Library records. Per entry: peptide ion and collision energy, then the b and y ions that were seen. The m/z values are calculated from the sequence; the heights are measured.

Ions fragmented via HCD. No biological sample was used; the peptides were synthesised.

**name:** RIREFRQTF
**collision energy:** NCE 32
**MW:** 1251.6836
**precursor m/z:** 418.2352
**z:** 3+
# Peak m/z;height;annotation
166.086;100;y1
429.756;59;b6++
548.799;39;y8++
278.172;25;b4++
213.650;24;b3++
698.362;24;y5
267.134;23;y2
551.294;23;y4
270.192;19;b2
351.706;18;b5++
827.405;17;y6
702.405;9;b5
493.786;8;b7++
END

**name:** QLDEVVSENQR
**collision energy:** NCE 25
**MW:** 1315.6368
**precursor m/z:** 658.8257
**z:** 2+
# Peak m/z;height;annotation
633.295;100;y5
732.363;99;y6
1075.501;49;y9
831.432;29;y7
242.150;17;b2
960.474;13;y8
585.288;13;b5
546.263;13;y4
417.220;11;y3
486.219;11;b4
357.177;7;b3
684.356;6;b6
1188.585;4;y10
175.119;4;y1
303.178;3;y2
771.388;2;b7
416.220;1;y7++
366.685;1;y6++
594.796;1;y10++
480.741;1;y8++
900.431;1;b8
538.254;1;y9++
END

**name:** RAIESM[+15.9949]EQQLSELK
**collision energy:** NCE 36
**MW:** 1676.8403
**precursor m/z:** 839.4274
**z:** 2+
# Peak m/z;height;annotation
260.197;100;y2
147.113;79;y1
470.272;52;b4
476.271;46;y4
545.253;45;b9++
1089.499;40;b9
961.441;37;b8
833.382;36;b7
704.340;32;b6
481.224;31;b8++
417.195;28;b7++
557.304;27;b5
389.239;21;y3
341.230;13;b3
589.356;11;y5
1418.658;11;b12
601.795;11;b10++
1202.583;10;b10
END